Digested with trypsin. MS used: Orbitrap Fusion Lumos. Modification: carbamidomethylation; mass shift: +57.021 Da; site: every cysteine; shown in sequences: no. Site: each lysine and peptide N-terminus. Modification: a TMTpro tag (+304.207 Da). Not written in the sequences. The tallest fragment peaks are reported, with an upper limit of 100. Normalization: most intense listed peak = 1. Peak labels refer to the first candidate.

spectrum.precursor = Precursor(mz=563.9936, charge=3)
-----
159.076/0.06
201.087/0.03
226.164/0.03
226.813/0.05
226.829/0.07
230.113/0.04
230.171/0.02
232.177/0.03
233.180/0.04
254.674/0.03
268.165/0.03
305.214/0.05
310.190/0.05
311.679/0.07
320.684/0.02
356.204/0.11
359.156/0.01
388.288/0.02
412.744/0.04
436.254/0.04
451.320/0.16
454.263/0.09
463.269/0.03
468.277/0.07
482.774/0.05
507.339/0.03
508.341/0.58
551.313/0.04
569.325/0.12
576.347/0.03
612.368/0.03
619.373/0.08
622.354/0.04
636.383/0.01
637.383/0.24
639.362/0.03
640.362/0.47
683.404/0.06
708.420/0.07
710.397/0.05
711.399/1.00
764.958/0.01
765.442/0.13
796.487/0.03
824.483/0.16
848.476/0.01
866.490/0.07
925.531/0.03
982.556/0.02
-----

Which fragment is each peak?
{"b_4": 711.399, "y_2": 508.341, "b_3": 640.362, "y_3": 637.383, "y_1": 451.320, "b_5": 824.483, "y_5": 765.442, "b_2": 569.325, "y_3-H2O": 619.373, "y_4": 708.420, "b_1": 468.277, "y_6": 866.490, "a_4": 683.404, "internal TG": 159.076, "tag ion": 305.214, "y_3-H2O²⁺": 310.190, "internal TGA": 230.113, "b_3-H2O": 622.354, "b_2-H2O": 551.313, "a_5": 796.487, "internal AE": 201.087, "a_3": 612.368, "y_2²⁺": 254.674, "b_6": 925.531, "y_1²⁺": 226.164, "b_7": 982.556, "internal TGAE": 359.156, "y_6-H2O": 848.476}

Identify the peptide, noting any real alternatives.
YTAAITGAEGK [99%]

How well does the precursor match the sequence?
The error is -0.3 ppm, given a calculated m/z of 563.9938.

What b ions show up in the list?
b1, b2, b3, b4, b5, b6 and b7.